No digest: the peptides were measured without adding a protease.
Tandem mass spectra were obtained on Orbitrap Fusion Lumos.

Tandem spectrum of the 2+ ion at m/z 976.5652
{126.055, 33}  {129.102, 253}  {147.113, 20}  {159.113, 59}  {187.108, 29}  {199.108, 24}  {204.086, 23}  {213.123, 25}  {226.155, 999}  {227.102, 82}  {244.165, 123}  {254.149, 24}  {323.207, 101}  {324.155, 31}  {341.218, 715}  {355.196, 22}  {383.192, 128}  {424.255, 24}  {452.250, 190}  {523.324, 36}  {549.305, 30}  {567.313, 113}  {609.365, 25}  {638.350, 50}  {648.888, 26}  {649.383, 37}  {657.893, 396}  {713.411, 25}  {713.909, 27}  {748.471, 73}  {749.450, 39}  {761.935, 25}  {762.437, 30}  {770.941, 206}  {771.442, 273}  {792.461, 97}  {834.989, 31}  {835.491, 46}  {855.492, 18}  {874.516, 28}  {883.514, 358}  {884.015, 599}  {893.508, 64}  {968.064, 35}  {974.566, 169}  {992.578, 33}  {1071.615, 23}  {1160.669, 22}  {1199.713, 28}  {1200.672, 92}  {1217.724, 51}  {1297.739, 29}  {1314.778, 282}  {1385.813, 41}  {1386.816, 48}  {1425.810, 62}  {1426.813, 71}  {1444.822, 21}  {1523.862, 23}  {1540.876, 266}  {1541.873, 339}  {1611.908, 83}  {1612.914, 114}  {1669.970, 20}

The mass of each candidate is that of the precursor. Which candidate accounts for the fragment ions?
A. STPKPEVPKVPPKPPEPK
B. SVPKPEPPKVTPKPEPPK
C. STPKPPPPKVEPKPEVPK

B fits best. The counts of b and y ions that match are 6 for A, 20 for B and 2 for C.

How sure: 99%
Interpreted peaks: y1-H2O 129.102; y1 147.113; a2 159.113; b2 187.108; int(TP) 199.108; y2-H2O 226.155; int(PE) 227.102; y2 244.165; y3-H2O 323.207; int(PEP) 324.155; y3 341.218; int(KPE) 355.196; int(TPKP) 424.255; y4-H2O 452.250; int(PPKVT) 523.324; y5-H2O 549.305; y5 567.313; y11 2+ 609.365; b6 638.350; y12-H2O 2+ 648.888; y12-NH3 2+ 649.383; y12 2+ 657.893; y13-H2O 2+ 713.411; y13-H2O 2+ isotope 713.909; y14-H2O 2+ 761.935; y14-H2O 2+ isotope 762.437; y14 2+ 770.941; y14 2+ isotope 771.442; y7 792.461; y15 2+ 834.989; y15 2+ isotope 835.491; y16-H2O 2+ 874.516; y16 2+ 883.514; y16 2+ isotope 884.015; y8 893.508; y9-H2O 974.566; y9 992.578; b11 1160.669; y11-H2O 1199.713; y11 1217.724; y12 1314.778; b13 1385.813; b13 isotope 1386.816; y13-H2O 1425.810; y13-H2O isotope 1426.813; y14 1540.876; y14 isotope 1541.873; b15 1611.908; b15 isotope 1612.914